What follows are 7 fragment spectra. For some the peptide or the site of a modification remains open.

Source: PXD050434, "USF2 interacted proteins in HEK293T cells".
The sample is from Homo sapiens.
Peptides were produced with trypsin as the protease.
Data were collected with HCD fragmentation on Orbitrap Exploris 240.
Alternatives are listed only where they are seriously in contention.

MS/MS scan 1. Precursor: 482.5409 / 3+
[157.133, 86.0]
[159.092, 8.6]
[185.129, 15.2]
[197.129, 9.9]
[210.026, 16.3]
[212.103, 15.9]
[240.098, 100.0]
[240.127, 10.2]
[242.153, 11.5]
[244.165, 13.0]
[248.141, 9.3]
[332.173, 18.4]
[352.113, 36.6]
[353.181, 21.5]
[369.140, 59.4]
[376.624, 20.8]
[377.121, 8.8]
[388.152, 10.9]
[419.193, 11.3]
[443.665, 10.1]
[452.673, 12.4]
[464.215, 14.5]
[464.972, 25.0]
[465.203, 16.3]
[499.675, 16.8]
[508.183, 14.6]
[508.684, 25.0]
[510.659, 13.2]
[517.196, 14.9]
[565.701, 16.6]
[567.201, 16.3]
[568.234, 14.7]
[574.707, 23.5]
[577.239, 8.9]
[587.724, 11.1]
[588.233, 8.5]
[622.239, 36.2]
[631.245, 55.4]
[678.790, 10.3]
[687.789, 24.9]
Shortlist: not identified
Observed mass: 1444.601 Da

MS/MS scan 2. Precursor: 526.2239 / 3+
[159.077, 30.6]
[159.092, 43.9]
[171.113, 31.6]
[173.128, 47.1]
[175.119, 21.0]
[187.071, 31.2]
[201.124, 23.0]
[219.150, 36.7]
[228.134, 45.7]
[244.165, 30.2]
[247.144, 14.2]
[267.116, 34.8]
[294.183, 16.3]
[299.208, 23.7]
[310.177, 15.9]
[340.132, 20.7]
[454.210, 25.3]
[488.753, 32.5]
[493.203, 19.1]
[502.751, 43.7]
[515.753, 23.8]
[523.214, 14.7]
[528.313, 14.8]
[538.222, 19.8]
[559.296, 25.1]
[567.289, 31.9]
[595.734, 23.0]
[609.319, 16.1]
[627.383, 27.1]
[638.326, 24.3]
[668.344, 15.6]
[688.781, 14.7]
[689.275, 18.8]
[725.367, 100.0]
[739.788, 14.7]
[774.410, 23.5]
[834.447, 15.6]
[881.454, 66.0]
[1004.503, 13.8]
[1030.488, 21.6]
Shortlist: no reliable match
Observed mass: 1575.650 Da

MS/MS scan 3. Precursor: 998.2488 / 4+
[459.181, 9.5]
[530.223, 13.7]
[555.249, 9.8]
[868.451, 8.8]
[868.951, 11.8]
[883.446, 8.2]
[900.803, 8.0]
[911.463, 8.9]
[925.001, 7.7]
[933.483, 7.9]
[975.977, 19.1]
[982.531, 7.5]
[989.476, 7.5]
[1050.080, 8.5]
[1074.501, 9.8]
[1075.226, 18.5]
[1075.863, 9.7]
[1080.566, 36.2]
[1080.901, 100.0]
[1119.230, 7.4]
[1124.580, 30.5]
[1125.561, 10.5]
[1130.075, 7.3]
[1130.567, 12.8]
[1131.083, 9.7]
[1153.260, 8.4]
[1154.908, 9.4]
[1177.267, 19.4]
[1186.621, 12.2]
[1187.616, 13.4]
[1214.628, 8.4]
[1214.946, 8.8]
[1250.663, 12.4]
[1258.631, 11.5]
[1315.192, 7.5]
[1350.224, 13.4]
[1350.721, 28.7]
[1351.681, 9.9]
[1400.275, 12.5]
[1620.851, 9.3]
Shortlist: {"NTDQASMPEN[Deamidated]TVAQKLC[Carbamidomethyl]HLLGMNVMEFTRAILTPR selected as M+2": "less likely", "NTDQASMPENTVAQKLC[Carbamidomethyl]HLLGMNVMEFTRAILTPR selected as M+3": "less likely", "NTDQASMPENTVAQ[Deamidated]KLC[Carbamidomethyl]HLLGMNVMEFTRAILTPR selected as M+2": "less likely"}
A deamidated peptide is hard to tell from a heavier isotope of the unmodified one.
Observed mass: 3988.966 Da (M+2 peak)
Labelled peaks, assuming the first:
[459.181, 9.5] "b4"
[530.223, 13.7] "b5"
[555.249, 9.8] "?"
[868.451, 8.8] "y15^2"
[868.951, 11.8] "y15^2+i"
[883.446, 8.2] "?"
[900.803, 8.0] "?"
[911.463, 8.9] "?"
[925.001, 7.7] "y16^2"
[933.483, 7.9] "?"
[975.977, 19.1] "?"
[982.531, 7.5] "?"
[989.476, 7.5] "?"
[1050.080, 8.5] "y18^2"
[1074.501, 9.8] "?"
[1075.226, 18.5] "?"
[1075.863, 9.7] "?"
[1080.566, 36.2] "?"
[1080.901, 100.0] "y28^3"
[1119.230, 7.4] "?"
[1124.580, 30.5] "y29^3"
[1125.561, 10.5] "?"
[1130.075, 7.3] "y19^2"
[1130.567, 12.8] "y19^2+i"
[1131.083, 9.7] "?"
[1153.260, 8.4] "?"
[1154.908, 9.4] "?"
[1177.267, 19.4] "y31^3"
[1186.621, 12.2] "y20^2"
[1187.616, 13.4] "?"
[1214.628, 8.4] "?"
[1214.946, 8.8] "?"
[1250.663, 12.4] "y21^2"
[1258.631, 11.5] "?"
[1315.192, 7.5] "?"
[1350.224, 13.4] "y23^2"
[1350.721, 28.7] "y23^2+i"
[1351.681, 9.9] "?"
[1400.275, 12.5] "?"
[1620.851, 9.3] "y28^2"

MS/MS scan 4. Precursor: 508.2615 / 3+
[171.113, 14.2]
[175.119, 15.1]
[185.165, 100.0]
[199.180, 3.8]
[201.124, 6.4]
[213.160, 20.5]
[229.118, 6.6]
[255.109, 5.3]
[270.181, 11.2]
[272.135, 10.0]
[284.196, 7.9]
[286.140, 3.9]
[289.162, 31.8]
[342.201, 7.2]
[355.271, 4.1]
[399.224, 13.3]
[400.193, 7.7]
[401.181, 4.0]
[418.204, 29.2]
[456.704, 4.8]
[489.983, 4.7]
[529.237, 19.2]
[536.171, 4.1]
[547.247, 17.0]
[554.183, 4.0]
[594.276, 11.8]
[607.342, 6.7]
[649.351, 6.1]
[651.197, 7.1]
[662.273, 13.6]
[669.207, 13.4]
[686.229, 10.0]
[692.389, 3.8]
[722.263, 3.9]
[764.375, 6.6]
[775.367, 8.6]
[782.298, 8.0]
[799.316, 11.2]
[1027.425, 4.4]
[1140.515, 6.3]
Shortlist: {"LVGILDILDEENR and an aluminium ion in place of three protons (+23.958 Da), position not fixed by the fragments": "highly likely"}
Observed mass: 1521.763 Da
Labelled peaks:
[171.113, 14.2] "int(GI)"
[175.119, 15.1] "y1"
[185.165, 100.0] "a2"
[199.180, 3.8] "?"
[201.124, 6.4] "int(LD-CO)"
[213.160, 20.5] "b2"
[229.118, 6.6] "int(LD)"
[255.109, 5.3] "?"
[270.181, 11.2] "b3"
[272.135, 10.0] "y2-NH3"
[284.196, 7.9] "int(GIL)"
[286.140, 3.9] "?"
[289.162, 31.8] "y2"
[342.201, 7.2] "int(ILD)"
[355.271, 4.1] "?"
[399.224, 13.3] "int(GILD)"
[400.193, 7.7] "y3-H2O"
[401.181, 4.0] "y3-NH3"
[418.204, 29.2] "y3"
[456.704, 4.8] "y7^2"
[489.983, 4.7] "?"
[529.237, 19.2] "y4-H2O"
[536.171, 4.1] "?"
[547.247, 17.0] "y4"
[554.183, 4.0] "?"
[594.276, 11.8] "?"
[607.342, 6.7] "?"
[649.351, 6.1] "?"
[651.197, 7.1] "?"
[662.273, 13.6] "?"
[669.207, 13.4] "y5-NH3"
[686.229, 10.0] "y5"
[692.389, 3.8] "?"
[722.263, 3.9] "?"
[764.375, 6.6] "?"
[775.367, 8.6] "?"
[782.298, 8.0] "?"
[799.316, 11.2] "y6"
[1027.425, 4.4] "y8"
[1140.515, 6.3] "y9"

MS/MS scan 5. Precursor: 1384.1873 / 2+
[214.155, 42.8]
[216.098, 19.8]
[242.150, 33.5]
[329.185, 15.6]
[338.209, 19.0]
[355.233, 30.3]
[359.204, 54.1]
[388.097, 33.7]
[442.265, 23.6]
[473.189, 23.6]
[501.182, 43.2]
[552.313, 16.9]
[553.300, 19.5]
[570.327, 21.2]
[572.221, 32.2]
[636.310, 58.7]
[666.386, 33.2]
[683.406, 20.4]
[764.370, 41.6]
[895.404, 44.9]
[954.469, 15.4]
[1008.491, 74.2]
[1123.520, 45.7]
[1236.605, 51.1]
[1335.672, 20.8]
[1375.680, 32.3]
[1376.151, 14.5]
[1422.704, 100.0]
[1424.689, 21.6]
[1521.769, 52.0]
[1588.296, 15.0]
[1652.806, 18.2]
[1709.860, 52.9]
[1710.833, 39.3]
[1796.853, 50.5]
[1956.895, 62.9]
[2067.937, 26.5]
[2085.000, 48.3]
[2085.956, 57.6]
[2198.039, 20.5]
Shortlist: {"QILSQLQC[Carbamidomethyl]SGMVSVLDLMQGGYPSR": "almost certain"}
PTMs: carbamidomethylation on C8
Calculated monoisotopic mass: 2766.3503 Da
Observed mass: 2766.360 Da
Labelled peaks:
[214.155, 42.8] "a2"
[216.098, 19.8] "int(SQ)"
[242.150, 33.5] "b2"
[329.185, 15.6] "?"
[338.209, 19.0] "b3-NH3"
[355.233, 30.3] "b3"
[359.204, 54.1] "y3"
[388.097, 33.7] "?"
[442.265, 23.6] "b4"
[473.189, 23.6] "?"
[501.182, 43.2] "?"
[552.313, 16.9] "b5-H2O"
[553.300, 19.5] "b5-NH3"
[570.327, 21.2] "b5"
[572.221, 32.2] "?"
[636.310, 58.7] "y6"
[666.386, 33.2] "b6-NH3"
[683.406, 20.4] "b6"
[764.370, 41.6] "y7"
[895.404, 44.9] "y8"
[954.469, 15.4] "b8-NH3"
[1008.491, 74.2] "y9"
[1123.520, 45.7] "y10"
[1236.605, 51.1] "y11"
[1335.672, 20.8] "y12"
[1375.680, 32.3] "prec-NH3^2"
[1376.151, 14.5] "?"
[1422.704, 100.0] "y13"
[1424.689, 21.6] "?"
[1521.769, 52.0] "y14"
[1588.296, 15.0] "?"
[1652.806, 18.2] "y15"
[1709.860, 52.9] "?"
[1710.833, 39.3] "?"
[1796.853, 50.5] "y17"
[1956.895, 62.9] "y18"
[2067.937, 26.5] "y19-NH3"
[2085.000, 48.3] "?"
[2085.956, 57.6] "?"
[2198.039, 20.5] "y20"

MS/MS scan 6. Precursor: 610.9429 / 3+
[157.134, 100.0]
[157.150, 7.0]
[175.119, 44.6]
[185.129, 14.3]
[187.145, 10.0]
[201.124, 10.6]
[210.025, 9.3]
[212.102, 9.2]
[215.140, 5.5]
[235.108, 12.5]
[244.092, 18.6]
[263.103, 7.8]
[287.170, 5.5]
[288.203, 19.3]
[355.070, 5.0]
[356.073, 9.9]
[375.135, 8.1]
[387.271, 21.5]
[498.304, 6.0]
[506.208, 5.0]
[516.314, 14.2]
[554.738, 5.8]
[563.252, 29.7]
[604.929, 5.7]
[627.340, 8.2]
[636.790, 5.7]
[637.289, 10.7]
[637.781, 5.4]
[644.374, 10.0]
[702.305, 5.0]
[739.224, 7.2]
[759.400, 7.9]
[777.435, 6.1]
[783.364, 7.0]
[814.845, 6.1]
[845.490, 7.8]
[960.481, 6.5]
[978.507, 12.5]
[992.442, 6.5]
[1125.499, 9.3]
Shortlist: {"AIQDMFPNMDQEVIR and an aluminium ion in place of three protons (+23.958 Da), position not fixed by the fragments": "highly likely"}
Observed mass: 1829.807 Da
Labelled peaks:
[157.134, 100.0] "a2"
[157.150, 7.0] "?"
[175.119, 44.6] "y1"
[185.129, 14.3] "b2"
[187.145, 10.0] "?"
[201.124, 10.6] "?"
[210.025, 9.3] "?"
[212.102, 9.2] "int(PN)"
[215.140, 5.5] "?"
[235.108, 12.5] "?"
[244.092, 18.6] "int(QD)"
[263.103, 7.8] "?"
[287.170, 5.5] "?"
[288.203, 19.3] "y2"
[355.070, 5.0] "?"
[356.073, 9.9] "?"
[375.135, 8.1] "int(QDM)"
[387.271, 21.5] "y3"
[498.304, 6.0] "y4-H2O"
[506.208, 5.0] "y8-NH3^2"
[516.314, 14.2] "y4"
[554.738, 5.8] "y9-NH3^2"
[563.252, 29.7] "y9^2"
[604.929, 5.7] "prec-H2O^3"
[627.340, 8.2] "y5-NH3"
[636.790, 5.7] "y10^2"
[637.289, 10.7] "?"
[637.781, 5.4] "?"
[644.374, 10.0] "y5"
[702.305, 5.0] "y11^2"
[739.224, 7.2] "?"
[759.400, 7.9] "?"
[777.435, 6.1] "?"
[783.364, 7.0] "y6"
[814.845, 6.1] "y13-H2O^2"
[845.490, 7.8] "?"
[960.481, 6.5] "?"
[978.507, 12.5] "?"
[992.442, 6.5] "?"
[1125.499, 9.3] "y9"

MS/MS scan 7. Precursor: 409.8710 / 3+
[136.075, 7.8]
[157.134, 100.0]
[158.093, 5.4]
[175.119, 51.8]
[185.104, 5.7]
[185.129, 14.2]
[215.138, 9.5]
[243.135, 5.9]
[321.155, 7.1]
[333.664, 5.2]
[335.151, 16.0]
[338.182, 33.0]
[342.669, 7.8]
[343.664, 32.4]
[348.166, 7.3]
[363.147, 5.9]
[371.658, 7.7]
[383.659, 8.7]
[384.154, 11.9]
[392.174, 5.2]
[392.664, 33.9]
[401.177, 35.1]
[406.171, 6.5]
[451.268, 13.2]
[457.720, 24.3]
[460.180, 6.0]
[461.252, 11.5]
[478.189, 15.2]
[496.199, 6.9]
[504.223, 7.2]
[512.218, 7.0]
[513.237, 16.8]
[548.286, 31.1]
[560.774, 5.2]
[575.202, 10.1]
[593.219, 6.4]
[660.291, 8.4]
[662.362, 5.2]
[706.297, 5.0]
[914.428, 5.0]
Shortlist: {"ALELDPNLYR with an aluminium ion in place of three protons (+23.958 Da) (unlocalised)": "highly likely"}
Observed mass: 1226.591 Da
Labelled peaks:
[136.075, 7.8] "Y immonium"
[157.134, 100.0] "a2"
[158.093, 5.4] "y1-NH3"
[175.119, 51.8] "y1"
[185.104, 5.7] "?"
[185.129, 14.2] "b2"
[215.138, 9.5] "int(LE-CO)"
[243.135, 5.9] "int(LE)"
[321.155, 7.1] "y2-NH3"
[333.664, 5.2] "?"
[335.151, 16.0] "?"
[338.182, 33.0] "y2"
[342.669, 7.8] "?"
[343.664, 32.4] "?"
[348.166, 7.3] "?"
[363.147, 5.9] "?"
[371.658, 7.7] "?"
[383.659, 8.7] "?"
[384.154, 11.9] "?"
[392.174, 5.2] "y6-H2O^2"
[392.664, 33.9] "y6-NH3^2"
[401.177, 35.1] "y6^2"
[406.171, 6.5] "?"
[451.268, 13.2] "y3"
[457.720, 24.3] "y7^2"
[460.180, 6.0] "?"
[461.252, 11.5] "?"
[478.189, 15.2] "?"
[496.199, 6.9] "?"
[504.223, 7.2] "?"
[512.218, 7.0] "?"
[513.237, 16.8] "y8-H2O^2"
[548.286, 31.1] "y4-NH3"
[560.774, 5.2] "?"
[575.202, 10.1] "?"
[593.219, 6.4] "?"
[660.291, 8.4] "?"
[662.362, 5.2] "y5"
[706.297, 5.0] "?"
[914.428, 5.0] "y7"